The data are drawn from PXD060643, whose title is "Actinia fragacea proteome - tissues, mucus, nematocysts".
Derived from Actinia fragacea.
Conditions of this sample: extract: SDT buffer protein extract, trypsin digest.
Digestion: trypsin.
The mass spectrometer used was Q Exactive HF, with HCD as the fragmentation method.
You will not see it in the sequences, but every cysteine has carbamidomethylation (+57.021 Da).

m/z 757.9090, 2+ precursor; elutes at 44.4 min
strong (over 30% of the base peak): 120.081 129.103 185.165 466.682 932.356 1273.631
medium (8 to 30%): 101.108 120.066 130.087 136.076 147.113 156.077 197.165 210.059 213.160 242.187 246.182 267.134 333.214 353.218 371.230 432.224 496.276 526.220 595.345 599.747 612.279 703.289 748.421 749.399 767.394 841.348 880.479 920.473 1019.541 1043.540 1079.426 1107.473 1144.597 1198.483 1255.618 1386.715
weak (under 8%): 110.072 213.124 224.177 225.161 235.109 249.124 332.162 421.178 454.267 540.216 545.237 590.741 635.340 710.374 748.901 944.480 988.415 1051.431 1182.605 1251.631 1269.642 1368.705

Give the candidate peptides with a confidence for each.
KLETYLGDVYSVK (0.99)

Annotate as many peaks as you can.
y1-18 (129.103) | y11 (1273.631) | y10 (1144.597) | y7 (767.394) | y1 (147.113) | y12 (1386.715) | y9 (1043.540) | y8 (880.479) | immonium Y (136.076) | y5 (595.345) | y4 (496.276) | y3 (333.214) | b8 (920.473) | b2 (242.187) | y1-17 (130.087) | b3 (371.230) | p-17^2 (749.399) | b9 (1019.541) | y2 (246.182) | b3-18 (353.218) | y11-18 (1255.618) | a1 (101.108) | b6 (748.421) | b5 (635.340) | b11 (1269.642) | b10 (1182.605) | p-18^2 (748.901) | b11-18 (1251.631) | b2-18 (224.177) | y6 (710.374) | b4-18 (454.267) | b2-17 (225.161) | b12 (1368.705)